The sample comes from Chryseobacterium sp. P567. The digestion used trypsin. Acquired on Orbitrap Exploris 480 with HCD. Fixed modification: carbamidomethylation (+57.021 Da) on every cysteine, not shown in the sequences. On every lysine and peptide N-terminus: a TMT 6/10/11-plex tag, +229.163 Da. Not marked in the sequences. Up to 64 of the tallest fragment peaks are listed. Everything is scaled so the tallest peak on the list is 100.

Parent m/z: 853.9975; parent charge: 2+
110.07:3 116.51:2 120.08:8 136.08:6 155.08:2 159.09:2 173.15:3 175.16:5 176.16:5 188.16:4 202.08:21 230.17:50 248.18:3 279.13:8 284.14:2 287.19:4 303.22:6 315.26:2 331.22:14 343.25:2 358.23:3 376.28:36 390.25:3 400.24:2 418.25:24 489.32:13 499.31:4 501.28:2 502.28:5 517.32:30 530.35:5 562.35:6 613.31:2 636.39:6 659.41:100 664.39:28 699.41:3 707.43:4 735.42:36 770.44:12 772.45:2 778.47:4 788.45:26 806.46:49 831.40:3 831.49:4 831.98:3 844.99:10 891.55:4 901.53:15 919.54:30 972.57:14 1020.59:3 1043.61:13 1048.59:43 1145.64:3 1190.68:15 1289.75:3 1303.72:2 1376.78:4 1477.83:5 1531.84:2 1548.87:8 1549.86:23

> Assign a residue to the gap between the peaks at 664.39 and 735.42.
It works out to 71.03, which fits alanine (A) (residue mass 71.04).

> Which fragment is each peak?
376.28 [y1], 562.35 [y2], 659.41 [y3], 788.45 [y4], 901.53 [y5], 972.57 [y6], 1043.61 [y7], 1190.68 [y8], 1289.75 [y9], 1376.78 [y10], 331.22 [b1], 418.25 [b2], 517.32 [b3], 664.39 [b4], 735.42 [b5], 806.46 [b6], 919.54 [b7], 1048.59 [b8], 1145.64 [b9], 770.44 [y4-H2O], 400.24 [b2-H2O], 499.31 [b3-H2O], 303.22 [a1], 390.25 [a2], 489.32 [a3], 636.39 [a4], 707.43 [a5], 778.47 [a6], 891.55 [a7], 1020.59 [a8], 844.99 [prec-H2O^2+], 284.14 [int(PW)], 120.08 [imm. F], 159.09 [imm. W], 230.17 [intact tag]

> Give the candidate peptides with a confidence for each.
TSVFAAIEPWK
Confidence: confident
Also possible: n/a

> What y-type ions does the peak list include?
y1, y2, y3, y4, y5, y6, y7, y8, y9 and y10.

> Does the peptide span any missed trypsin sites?
None.

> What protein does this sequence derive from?
Carboxypeptidase-like regulatory domain-containing protein (EU348_13725, A0A411DP94, Chryseobacterium indologenes), residues 585 to 595; number of other genes with the same peptide: 1.